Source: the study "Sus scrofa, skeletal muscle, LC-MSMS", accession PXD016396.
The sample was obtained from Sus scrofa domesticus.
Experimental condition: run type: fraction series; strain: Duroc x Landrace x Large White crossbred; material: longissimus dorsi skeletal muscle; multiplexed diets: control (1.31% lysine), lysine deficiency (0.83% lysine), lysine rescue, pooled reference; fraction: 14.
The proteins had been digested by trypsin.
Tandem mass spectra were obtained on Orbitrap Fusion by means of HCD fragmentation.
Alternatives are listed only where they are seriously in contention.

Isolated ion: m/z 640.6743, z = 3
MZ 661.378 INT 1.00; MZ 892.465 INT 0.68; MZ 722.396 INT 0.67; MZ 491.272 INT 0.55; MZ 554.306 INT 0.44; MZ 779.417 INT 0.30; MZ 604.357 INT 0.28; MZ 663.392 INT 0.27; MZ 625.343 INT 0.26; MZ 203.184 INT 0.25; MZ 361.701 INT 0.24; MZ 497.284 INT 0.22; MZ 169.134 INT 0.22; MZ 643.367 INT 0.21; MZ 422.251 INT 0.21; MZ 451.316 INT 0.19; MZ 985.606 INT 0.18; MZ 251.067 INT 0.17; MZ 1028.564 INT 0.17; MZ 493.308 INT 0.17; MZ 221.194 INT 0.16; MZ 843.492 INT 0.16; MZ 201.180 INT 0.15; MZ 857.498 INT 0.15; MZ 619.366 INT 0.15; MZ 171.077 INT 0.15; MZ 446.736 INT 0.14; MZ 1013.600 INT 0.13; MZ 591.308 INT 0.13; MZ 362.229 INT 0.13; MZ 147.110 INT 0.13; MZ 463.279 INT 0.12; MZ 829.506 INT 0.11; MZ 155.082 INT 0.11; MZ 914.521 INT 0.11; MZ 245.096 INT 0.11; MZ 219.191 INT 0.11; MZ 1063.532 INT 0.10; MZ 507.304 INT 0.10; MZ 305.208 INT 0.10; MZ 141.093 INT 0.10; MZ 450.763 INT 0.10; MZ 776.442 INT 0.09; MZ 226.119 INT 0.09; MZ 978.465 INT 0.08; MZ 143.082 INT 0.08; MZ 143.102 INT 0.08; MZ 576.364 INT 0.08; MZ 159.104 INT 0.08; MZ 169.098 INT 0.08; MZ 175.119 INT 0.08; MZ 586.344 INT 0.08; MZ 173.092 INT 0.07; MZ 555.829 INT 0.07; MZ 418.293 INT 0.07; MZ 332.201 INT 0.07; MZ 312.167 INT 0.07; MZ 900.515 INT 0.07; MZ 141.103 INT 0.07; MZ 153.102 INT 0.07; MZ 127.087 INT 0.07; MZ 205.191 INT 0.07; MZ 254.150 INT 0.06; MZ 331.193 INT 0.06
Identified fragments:
y1 +R	175.119
y5	497.284
y6 +G	554.306
y7 +A	625.343
y8 +P	722.396
y8++	361.701
y9 +G	779.417
y10 +P(ox)	892.465
y10++	446.736
y12 +GN	1063.532
b2 +(itraq8)-GE	491.272
b3 +L	604.357
b4 +G	661.378
b6 +PV	857.498
b7 +G	914.521
b8 +N	1028.564
y3-NH3	312.167
b4-H2O	643.367
a2	463.279
a3	576.364
a6	829.506
internal-GP-CO	127.087
internal-PA-CO	141.103
internal-P(ox)G-CO	143.082
internal-GP	155.082
internal-PA	169.098
internal-P(ox)G	171.077
internal-GPA	226.119
internal-GPV	254.150
Hits: {"(itraq8)-GELGPVGNP(ox)GPAGPAGPR": "90%"}
PTMs: an iTRAQ 8-plex tag on the N-terminus and oxidation on P9 | Precursor mass error: -8.2 ppm | Bonds covered: 12 of 17 | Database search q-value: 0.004 | Protein's organism: Sus scrofa | Order not fixed by the main ion series: G1-E2, P5-V6, P14-P17